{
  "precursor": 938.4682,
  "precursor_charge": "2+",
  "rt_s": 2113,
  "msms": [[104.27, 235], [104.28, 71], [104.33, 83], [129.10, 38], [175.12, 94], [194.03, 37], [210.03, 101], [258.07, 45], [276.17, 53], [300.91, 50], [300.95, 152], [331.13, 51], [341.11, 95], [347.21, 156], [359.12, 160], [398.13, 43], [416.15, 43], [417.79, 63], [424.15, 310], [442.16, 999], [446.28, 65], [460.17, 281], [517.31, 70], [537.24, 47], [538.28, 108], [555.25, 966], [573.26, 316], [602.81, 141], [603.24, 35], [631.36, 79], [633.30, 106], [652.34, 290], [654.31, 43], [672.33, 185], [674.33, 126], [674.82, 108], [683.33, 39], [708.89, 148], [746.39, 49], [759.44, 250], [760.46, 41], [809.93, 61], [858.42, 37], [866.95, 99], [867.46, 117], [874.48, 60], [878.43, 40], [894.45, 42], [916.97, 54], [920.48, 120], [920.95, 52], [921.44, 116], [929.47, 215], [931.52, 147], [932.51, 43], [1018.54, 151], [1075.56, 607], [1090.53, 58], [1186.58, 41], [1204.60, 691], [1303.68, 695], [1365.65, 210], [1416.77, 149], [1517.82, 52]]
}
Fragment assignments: 175.12: y1; 276.17: y2; 347.21: y3; 446.28: y4; 517.31: y5; 631.36: y6; 874.48: y8; 931.52: y9; 1018.54: y10; 1075.56: y11; 538.28: y11^2; 1204.60: y12; 602.81: y12^2; 1303.68: y13; 652.34: y13^2; 1416.77: y14; 708.89: y14^2; 1517.82: y15; 809.93: y16^2; 866.95: y17^2; 258.07: b2; 359.12: b3; 460.17: b4; 573.26: b5; 672.33: b6; 1186.58: y12-18; 341.11: b3-18; 442.16: b4-18; 555.25: b5-18; 654.31: b6-18; 331.13: a3; 929.47: precursor-18^2; 867.46: y17^2 13C
Peptide: (+27.99)-DNTTIVEGSGDKNAVATR [fairly high]
Chemical formula: C75H126N24O32 | Backbone bonds with an ion: 16 of 17 | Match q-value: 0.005

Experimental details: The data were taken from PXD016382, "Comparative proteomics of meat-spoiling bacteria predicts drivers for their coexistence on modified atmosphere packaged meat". Sample conditions: material: bacterial cells; medium: meat simulation medium; time: exponential growth phase. The proteins had been digested by trypsin. The instrument was Q Exactive HF-X, and the fragmentation method was HCD.